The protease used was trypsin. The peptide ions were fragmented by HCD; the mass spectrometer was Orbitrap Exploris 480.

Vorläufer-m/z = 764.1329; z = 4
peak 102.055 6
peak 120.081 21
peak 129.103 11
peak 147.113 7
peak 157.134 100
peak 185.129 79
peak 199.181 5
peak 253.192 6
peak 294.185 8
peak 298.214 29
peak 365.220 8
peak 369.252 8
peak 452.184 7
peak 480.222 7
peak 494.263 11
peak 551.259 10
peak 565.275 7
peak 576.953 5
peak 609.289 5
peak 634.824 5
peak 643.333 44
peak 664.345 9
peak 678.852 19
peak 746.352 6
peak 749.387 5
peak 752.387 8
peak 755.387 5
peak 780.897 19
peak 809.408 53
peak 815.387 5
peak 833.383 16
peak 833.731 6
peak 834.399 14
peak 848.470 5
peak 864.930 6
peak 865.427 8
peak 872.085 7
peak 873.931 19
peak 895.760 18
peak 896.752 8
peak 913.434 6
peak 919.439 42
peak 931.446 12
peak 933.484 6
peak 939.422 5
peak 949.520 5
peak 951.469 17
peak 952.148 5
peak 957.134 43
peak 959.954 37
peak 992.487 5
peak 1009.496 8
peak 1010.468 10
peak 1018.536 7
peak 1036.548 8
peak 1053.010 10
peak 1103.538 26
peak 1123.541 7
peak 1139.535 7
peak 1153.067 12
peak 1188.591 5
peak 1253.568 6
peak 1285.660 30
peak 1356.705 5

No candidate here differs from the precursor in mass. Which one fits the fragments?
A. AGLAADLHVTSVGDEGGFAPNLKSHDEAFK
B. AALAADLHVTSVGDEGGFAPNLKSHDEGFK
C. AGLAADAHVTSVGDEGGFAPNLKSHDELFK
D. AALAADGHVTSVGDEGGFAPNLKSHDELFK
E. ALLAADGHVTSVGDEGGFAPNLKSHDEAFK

Answer: E
Match counts for b and y ions: 26 for A, 2 for B, 3 for C, 3 for D and 32 for E.

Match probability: 99%
Explained peaks:
102.055 immonium E
120.081 immonium F
129.103 y1-H2O
147.113 y1
157.134 a2
185.129 b2
294.185 y2
298.214 b3
365.220 y3
369.252 b4
494.263 y4
609.289 y5
634.824 y11-NH3++
643.333 y11++
678.852 y12++
746.352 y6
752.387 y13++
780.897 y14++
809.408 y15++
833.383 y7
833.731 y24+++
848.470 b9
864.930 y16-H2O++
865.427 y16-H2O++ iso1
872.085 y25+++
873.931 y16++
895.760 y26+++
919.439 y27+++
931.446 y17++
949.520 b10
957.134 y28+++
959.954 y18++
1009.496 y19++
1018.536 b11-H2O
1036.548 b11
1053.010 y20++
1103.538 y21++
1153.067 y22++
1285.660 y11
1356.705 y12